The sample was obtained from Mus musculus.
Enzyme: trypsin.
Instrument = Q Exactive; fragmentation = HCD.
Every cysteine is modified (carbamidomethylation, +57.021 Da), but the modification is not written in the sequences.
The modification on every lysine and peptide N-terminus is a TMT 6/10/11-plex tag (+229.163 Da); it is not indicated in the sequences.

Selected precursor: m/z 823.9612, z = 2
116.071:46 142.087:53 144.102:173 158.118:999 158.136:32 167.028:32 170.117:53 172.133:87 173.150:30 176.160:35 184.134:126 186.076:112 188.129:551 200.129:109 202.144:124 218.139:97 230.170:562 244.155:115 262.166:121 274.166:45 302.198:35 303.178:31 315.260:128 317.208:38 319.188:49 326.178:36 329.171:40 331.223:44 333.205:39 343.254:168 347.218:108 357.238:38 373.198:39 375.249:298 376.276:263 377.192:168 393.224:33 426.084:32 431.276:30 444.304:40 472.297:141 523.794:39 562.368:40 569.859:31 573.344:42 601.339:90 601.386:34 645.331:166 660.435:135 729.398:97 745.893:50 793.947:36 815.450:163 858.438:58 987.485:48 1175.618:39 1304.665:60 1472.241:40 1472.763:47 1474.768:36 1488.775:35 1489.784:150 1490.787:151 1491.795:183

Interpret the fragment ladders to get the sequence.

Charge 2+ and m/z 823.9612 put the neutral mass of the precursor at 1645.908 Da.

From a start of water plus a proton (19.018), the y ions read from the C-terminal end:
y1 376.276: +357.258 = K(+229.16)
y3 660.435: +284.159 = a gap, perhaps Q + R
y? 1175.618: +515.183 = a stretch of undetermined residues
y? 1304.665: +129.047 = E
From the last y ion up to MH+: 342.25 = L/I with the terminal +229.16

b ladder, starting at 1.007 for a proton, read from the N-terminus:
b1 343.254: +342.247 = L/I with the terminal +229.16
b2 472.297: +129.043 = E
b3 601.339: +129.042 = E
b4 729.398: +128.059 = Q
b5 858.438: +129.040 = E
b6 987.485: +129.047 = E
What is left from the last b ion to MH+ less water: 641.42 = a stretch of undetermined residues

These singly charged ions give only part of the sequence: LEEQEE<284.159>K. Each L may be isoleucine.

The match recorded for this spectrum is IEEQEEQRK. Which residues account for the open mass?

Gap 284.159 -> QR (284.160)
Its calculated mass is 1645.904 Da, and the precursor gives 1645.908.

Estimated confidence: very strong, 99%
Peak identities: 230.17 tag ion; 315.26 a1; 343.25 b1; 376.28 y1; 444.30 a2; 472.30 b2; 523.79 y6^2; 573.34 a3; 601.34 b3; 660.44 y3; 729.40 b4; 815.45 precursor-NH3^2; 858.44 b5; 987.49 b6; 1175.62 y7; 1304.67 y8